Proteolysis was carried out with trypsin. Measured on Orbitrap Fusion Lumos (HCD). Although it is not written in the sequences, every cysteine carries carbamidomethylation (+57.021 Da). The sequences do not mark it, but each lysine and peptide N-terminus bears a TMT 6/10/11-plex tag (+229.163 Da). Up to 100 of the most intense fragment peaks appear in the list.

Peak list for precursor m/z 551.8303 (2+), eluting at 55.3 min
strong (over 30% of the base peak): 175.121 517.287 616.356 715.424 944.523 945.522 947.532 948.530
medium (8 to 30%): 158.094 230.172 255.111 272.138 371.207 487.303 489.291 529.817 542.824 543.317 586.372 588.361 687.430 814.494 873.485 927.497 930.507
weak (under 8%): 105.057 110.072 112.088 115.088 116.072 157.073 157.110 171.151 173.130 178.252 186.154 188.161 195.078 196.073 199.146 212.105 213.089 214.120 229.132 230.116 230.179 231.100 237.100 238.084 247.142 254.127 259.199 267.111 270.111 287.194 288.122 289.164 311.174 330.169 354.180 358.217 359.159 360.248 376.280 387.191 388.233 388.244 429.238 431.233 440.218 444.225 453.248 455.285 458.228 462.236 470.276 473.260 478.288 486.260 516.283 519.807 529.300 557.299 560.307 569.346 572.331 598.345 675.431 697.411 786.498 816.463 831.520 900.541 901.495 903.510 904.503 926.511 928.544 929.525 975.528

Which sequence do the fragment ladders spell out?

In neutral form, the 2+ precursor at m/z 551.8303 has a mass of 1101.646 Da.

y-ion series, C-terminus onward, starting at 19.018 (water plus a proton):
y1 175.121: +156.103 = R
y2 289.164: +114.043 = N
y3 388.233: +99.069 = V
y4 487.303: +99.070 = V
y5 586.372: +99.069 = V
y7 816.463: +230.091 = a gap that may be E + T, or M + V (this step gives no order)
MH+ minus the last y ion: 286.19 = G with the terminal +229.16

Reading the b ions from the N-terminus, with a proton (1.007) as the start:
b1 287.194: +286.187 = G with the terminal +229.16
b2 388.244: +101.050 = T
b3 517.287: +129.043 = E
b4 616.356: +99.069 = V
b5 715.424: +99.068 = V
b6 814.494: +99.070 = V
b7 928.544: +114.050 = N
From the end of the b ladder to the whole peptide (MH+, less water): 156.10 = R

The peptide comes out as GTEVVVNR, calculated mass 1101.635 Da.

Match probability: 99%
Peak assignments: 112.088 Imm-R-17, 157.110 y1-18, 158.094 y1-17, 171.151 internal-VV-28, 175.121 y1, 199.146 internal-VV, 213.089 internal-TE-18, 214.120 internal-VN, 230.172 tag ion, 231.100 internal-TE, 259.199 a1, 272.138 y2-17, 287.194 b1, 289.164 y2, 330.169 internal-TEV, 360.248 a2, 371.207 y3-17, 388.233 y3, 388.244 b2, 429.238 internal-TEVV, 470.276 y4-17, 487.303 y4, 489.291 a3, 517.287 b3, 542.824 precursor-18^2+, 543.317 precursor-17^2+, 569.346 y5-17, 586.372 y5, 588.361 a4, 598.345 b4-18, 616.356 b4, 687.430 a5, 697.411 b5-18, 715.424 b5, 786.498 a6, 814.494 b6, 816.463 y7, 900.541 a7, 928.544 b7